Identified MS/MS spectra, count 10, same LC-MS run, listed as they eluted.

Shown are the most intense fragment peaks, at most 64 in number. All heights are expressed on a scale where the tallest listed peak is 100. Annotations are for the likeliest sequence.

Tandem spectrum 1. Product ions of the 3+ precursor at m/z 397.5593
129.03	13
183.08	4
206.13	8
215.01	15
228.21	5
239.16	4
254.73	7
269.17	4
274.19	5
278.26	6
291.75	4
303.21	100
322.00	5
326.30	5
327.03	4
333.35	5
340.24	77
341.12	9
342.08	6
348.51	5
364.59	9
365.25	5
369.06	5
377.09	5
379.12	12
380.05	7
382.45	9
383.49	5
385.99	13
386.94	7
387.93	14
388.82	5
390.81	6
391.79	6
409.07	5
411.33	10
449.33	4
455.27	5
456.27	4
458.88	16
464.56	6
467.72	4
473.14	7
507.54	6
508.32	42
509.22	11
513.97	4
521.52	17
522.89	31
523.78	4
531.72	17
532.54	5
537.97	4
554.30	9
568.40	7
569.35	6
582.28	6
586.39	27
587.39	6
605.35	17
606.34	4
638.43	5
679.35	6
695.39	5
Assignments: y5++ 303.21, y4 508.32, y9-H2O++ 522.89, b5 586.39, y9++ 531.72, y5 605.35, b2++ 129.03, b3 385.99, y4 M+1 509.22, y3 411.33, b4 473.14, b5 M+1 587.39, y2 274.19, y5 M+1 606.34
Match: KQESLPPHVR
Certainty: 0.99
Theoretical neutral mass: 1189.6568 Da; Matched intensity: 43%; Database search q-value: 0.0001; From protein: Pentacotripeptide-repeat region of PRORP domain-containing protein (Tb03.5L5.360, Q580V1); Residues: 81-90

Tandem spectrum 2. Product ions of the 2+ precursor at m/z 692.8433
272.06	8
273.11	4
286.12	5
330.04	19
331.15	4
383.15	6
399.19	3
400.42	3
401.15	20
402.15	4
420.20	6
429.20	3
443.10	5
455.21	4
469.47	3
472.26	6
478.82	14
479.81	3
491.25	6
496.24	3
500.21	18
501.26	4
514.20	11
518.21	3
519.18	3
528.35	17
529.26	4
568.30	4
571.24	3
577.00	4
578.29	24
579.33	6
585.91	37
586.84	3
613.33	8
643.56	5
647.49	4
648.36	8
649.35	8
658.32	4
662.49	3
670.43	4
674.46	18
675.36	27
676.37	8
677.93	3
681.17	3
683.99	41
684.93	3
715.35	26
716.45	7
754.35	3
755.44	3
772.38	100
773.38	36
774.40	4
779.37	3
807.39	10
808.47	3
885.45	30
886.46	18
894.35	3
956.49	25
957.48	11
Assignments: y8 772.38, precursor-H2O++ 683.99, y12++ 585.91, y8 M+1 773.38, y9 885.45, y7 715.35, y10 956.49, y6 578.29, a4 401.15, b3 330.04, b5 500.21, y9 M+1 886.46, y11++ 528.35, y10++ 478.82, y10 M+1 957.48, b8 807.39, b6 613.33, y7 M+1 716.45, y4 420.20, y6 M+1 579.33, y5 491.25, a5 472.26, b5 M+1 501.26, b7 670.43, b9 894.35, a8 779.37, b4 429.20, b8 M+1 808.47, y8-NH3 755.44, y8-H2O 754.35
Match: VDDVAIGHSASSAR
Certainty: 0.99
Theoretical neutral mass: 1383.6743 Da; Matched intensity: 73%; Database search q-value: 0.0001; From protein: Treble clef zinc finger domain-containing protein (TB927.1.1730, Q4GZ46); Residues: 405-418

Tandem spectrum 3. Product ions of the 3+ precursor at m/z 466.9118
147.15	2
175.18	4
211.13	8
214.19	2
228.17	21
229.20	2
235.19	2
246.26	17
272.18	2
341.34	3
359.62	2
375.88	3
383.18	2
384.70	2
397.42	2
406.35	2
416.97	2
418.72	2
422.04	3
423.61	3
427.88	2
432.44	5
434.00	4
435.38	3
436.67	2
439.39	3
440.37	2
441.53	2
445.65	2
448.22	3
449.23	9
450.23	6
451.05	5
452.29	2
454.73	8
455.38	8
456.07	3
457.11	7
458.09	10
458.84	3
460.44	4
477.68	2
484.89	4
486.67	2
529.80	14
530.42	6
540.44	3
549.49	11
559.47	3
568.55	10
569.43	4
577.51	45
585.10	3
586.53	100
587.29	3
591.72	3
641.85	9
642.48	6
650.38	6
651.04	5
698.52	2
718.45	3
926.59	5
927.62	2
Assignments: y11++ 586.53, b11++ 577.51, b2 228.17, y2 246.26, y10++ 529.80, b11-H2O++ 568.55, b9++ 455.38, b2-NH3 211.13, y12++ 650.38, b3 341.34, y1 147.15
Match: VQLSAAHTTEDVK
Certainty: 0.99
Theoretical neutral mass: 1397.7151 Da; Matched intensity: 54%; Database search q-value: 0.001; From protein: 2-amino-3-ketobutyrate coenzyme A ligase, mitochondrial (Tb08.11J15.760, Q57YK7); Residues: 377-389

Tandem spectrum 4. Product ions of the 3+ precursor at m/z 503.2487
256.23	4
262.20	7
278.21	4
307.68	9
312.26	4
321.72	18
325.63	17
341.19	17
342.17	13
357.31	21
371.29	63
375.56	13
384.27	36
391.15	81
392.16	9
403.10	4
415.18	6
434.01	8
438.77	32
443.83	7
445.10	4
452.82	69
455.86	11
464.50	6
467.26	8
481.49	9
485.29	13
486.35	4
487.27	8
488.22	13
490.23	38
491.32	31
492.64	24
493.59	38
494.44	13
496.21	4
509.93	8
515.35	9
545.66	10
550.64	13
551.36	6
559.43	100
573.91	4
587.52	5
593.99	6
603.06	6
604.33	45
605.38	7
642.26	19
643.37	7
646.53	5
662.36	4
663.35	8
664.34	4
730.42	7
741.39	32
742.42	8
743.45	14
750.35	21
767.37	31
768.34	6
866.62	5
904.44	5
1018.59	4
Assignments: b9++ 559.43, y3 391.15, b7++ 452.82, b6++ 371.29, y5 604.33, y4 490.23, y6++ 384.27, b6 741.39, y6 767.37, y6-NH3 750.35, a3 357.31, b5 642.26, b5++ 321.72, y3 M+1 392.16, b8++ 509.93, b6 M+1 742.42, y5 M+1 605.38, b5 M+1 643.37, y6 M+1 768.34, b7 904.44, b8 1018.59, b2 256.23
Match: VREPC[Carbamidomethyl]VYNVSER
Certainty: 0.99
Theoretical neutral mass: 1506.7249 Da; Matched intensity: 59%; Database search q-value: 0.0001; From protein: TRUD domain-containing protein (Tb11.02.3800, Q385G9); Residues: 553-564

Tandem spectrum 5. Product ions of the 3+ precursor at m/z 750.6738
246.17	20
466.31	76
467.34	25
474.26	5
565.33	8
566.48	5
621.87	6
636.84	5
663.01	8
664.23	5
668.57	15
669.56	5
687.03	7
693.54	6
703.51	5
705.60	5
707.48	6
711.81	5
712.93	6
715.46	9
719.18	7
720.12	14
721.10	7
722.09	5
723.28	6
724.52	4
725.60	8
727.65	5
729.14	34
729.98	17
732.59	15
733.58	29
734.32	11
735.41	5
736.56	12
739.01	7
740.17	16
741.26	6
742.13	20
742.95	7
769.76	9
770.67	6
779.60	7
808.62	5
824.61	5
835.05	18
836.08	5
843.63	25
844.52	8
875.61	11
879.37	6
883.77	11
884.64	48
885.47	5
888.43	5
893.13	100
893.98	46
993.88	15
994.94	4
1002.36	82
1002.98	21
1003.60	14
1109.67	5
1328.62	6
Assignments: b17++ 893.13, y19++ 1002.36, y4 466.31, y4 M+1 467.34, b16++ 843.63, y19+++ 668.57, y5 565.33, b14++ 779.60, y7 693.54, b13-H2O++ 712.93, b12 1328.62, b4 474.26, y8 808.62, y16++ 824.61
Match: SC[Carbamidomethyl]PEETSEHAISNDGAVPPPR
Certainty: 0.99
Theoretical neutral mass: 2249.0019 Da; Matched intensity: 40%; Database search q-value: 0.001; From protein: Uncharacterized protein (Tb10.406.0510, Q389T7); Residues: 128-148

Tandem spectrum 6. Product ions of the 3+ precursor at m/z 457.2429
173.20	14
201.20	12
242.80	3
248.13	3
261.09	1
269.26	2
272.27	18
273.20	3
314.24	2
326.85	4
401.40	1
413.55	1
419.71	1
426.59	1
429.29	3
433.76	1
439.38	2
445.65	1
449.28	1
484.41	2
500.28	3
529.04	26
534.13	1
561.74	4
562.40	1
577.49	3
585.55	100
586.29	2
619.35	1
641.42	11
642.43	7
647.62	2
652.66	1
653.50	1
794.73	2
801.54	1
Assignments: y11++ 585.55, y10++ 529.04, a2 173.20, b2 201.20, y6-NH3 or y12++ 641.42, b11++ 561.74, y2 248.13, y9++ 500.28, b3 314.24
Match: SLLGPLMAHSDTK
Certainty: 0.90
Theoretical neutral mass: 1368.7071 Da; Matched intensity: 71%; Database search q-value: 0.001; From protein: Enoyl-CoA hydratase/isomerase domain-containing protein (Tb11.01.1910, Q383R4); Residues: 190-202

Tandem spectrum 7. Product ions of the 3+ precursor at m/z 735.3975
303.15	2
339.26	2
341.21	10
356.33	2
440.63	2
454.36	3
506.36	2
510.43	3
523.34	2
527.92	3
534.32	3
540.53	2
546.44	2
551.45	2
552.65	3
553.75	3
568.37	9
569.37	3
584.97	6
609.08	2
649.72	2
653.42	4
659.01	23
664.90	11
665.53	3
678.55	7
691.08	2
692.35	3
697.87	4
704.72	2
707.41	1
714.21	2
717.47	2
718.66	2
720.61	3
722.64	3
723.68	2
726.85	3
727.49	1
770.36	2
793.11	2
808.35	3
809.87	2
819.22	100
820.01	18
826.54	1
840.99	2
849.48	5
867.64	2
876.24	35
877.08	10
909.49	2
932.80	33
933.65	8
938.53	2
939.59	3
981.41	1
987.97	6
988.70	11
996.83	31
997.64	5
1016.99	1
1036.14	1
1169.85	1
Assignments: y15++ 819.22, y16++ 876.24, y17++ 932.80, y18++ 996.83, y18+++ 664.90, b3 341.21, b5 568.37, y12++ 678.55, b8 849.48, b4 454.36, y13++ 726.85, b5 M+1 569.37, b6 665.53, y5 534.32, b10-H2O++ 523.34
Match: IVQLNPSPLTVEYTDGTTKK
Certainty: 0.90
Theoretical neutral mass: 2203.1736 Da; Matched intensity: 60%; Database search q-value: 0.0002; From protein: ATP synthase subunit delta, mitochondrial (Tb427.06.4990, P0DPG2); Residues: 89-108

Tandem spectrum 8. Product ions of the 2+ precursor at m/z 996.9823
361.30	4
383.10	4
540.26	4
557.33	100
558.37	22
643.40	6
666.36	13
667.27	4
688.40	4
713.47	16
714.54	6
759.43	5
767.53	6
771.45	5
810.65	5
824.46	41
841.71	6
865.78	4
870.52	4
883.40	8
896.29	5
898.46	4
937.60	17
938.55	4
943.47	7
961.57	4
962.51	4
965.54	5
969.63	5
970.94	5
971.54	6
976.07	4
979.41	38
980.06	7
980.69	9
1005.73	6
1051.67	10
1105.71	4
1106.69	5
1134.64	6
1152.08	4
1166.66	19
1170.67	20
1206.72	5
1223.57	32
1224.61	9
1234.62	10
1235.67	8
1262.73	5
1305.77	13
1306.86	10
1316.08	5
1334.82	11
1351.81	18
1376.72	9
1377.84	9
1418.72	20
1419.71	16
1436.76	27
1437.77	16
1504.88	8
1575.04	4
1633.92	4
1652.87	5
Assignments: y4 557.33, y7-NH3 824.46, b15 1436.76, y4 M+1 558.37, b15-H2O 1418.72, b15 M+1 1437.77, y6 713.47, b15-H2O M+1 1419.71, y11 1305.77, y10 1234.62, y11 M+1 1306.86, y12 M+1 1377.84, y12 1376.72, y10 M+1 1235.67, y14 1504.88, y6 M+1 714.54, b11-H2O 971.54, b12-H2O 1134.64, b9 759.43, b13-H2O 1262.73, y4-NH3 540.26, y2 361.30, b10-H2O 870.52, b8 688.40, y9 1105.71, a11 961.57
Match: MAGQTGAAAETYQGVPVWR
Certainty: 0.99
Theoretical neutral mass: 1991.9523 Da; Matched intensity: 53%; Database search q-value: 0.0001; From protein: Large ribosomal subunit protein uL3m (Tb03.5L5.850, Q580R4); Residues: 297-315

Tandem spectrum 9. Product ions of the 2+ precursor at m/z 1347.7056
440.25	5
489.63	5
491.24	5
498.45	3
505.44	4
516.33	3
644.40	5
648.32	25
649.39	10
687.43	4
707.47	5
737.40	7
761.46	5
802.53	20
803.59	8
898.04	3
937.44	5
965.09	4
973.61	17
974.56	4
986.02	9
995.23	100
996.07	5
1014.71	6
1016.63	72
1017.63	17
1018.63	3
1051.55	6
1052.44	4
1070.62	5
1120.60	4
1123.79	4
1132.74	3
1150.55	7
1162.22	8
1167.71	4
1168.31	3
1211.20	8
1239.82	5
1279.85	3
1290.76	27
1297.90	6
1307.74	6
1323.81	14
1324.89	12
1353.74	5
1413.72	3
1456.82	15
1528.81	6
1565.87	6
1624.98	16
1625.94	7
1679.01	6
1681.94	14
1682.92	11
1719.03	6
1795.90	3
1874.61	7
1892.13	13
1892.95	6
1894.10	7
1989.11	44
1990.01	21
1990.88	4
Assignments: y18++ 995.23, y8 1016.63, y18 1989.11, y6 802.53, y8 M+1 1017.63, y14 1624.98, y12 1456.82, y15 1681.94, y11-H2O 1323.81, y17 1892.13, y11-H2O M+1 1324.89, y15 M+1 1682.92, y18-H2O++ 986.02, y22++ 1211.20, y14 M+1 1625.94, y19++ 1051.55, b17 1679.01, b11 1070.62, b14 1353.74, y5-H2O 687.43, b12 1167.71, y16++ 898.04
Match: DSAVGYLPPLGPADPLDTIPFFVHR
Certainty: 0.99
Theoretical neutral mass: 2693.3853 Da; Matched intensity: 59%; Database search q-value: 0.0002; From protein: Uncharacterized protein (Tb05.27M3.100, Q57Z82); Residues: 116-140

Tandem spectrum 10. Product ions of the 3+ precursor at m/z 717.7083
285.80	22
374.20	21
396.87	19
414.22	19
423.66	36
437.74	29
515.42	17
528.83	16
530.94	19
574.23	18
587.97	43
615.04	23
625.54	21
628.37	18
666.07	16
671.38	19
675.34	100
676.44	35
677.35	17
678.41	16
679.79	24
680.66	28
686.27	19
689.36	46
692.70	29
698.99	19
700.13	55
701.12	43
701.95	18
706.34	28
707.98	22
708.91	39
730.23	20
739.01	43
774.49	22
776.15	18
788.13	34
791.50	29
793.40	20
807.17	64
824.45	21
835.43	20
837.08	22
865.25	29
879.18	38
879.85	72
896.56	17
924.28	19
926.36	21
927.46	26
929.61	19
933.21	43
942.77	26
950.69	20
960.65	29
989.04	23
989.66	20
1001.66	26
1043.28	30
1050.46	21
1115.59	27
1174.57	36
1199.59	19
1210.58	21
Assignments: b6 675.34, y11++ 689.36, y12++ 739.01, b6 M+1 676.44, y6 791.50, b8 960.65, b17++ 989.04, b7 or y6-NH3 774.49, b3 374.20, y5 628.37, y4 515.42, b9-H2O++ 528.83
Match: MELMGIVWNANTYLNLIR
Certainty: 0.90
Theoretical neutral mass: 2150.1017 Da; Matched intensity: 22%; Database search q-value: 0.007; From protein: PROP1-like PPR domain-containing protein (TB927.1.2990, Q4GYS4); Residues: 381-398

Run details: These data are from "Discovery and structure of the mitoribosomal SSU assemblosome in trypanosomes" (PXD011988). Sample origin: Trypanosoma brucei brucei TREU927. Affinity-purified small subunit assembly intermediate of the Trypanosoma brucei mitochondrial ribosome was analysed by LC-MS/MS to inventory mitoribosomal proteins and maturation factors. The inventory supported a cryo-EM structure. No comparison groups are designed. The sample: strain: TREU927; material: affinity-purified mitoribosomal small subunit assembly intermediate. Digest: trypsin. The mass spectrometer was LTQ Orbitrap Elite. The fragment scans are low resolution (about ±0.5 m/z).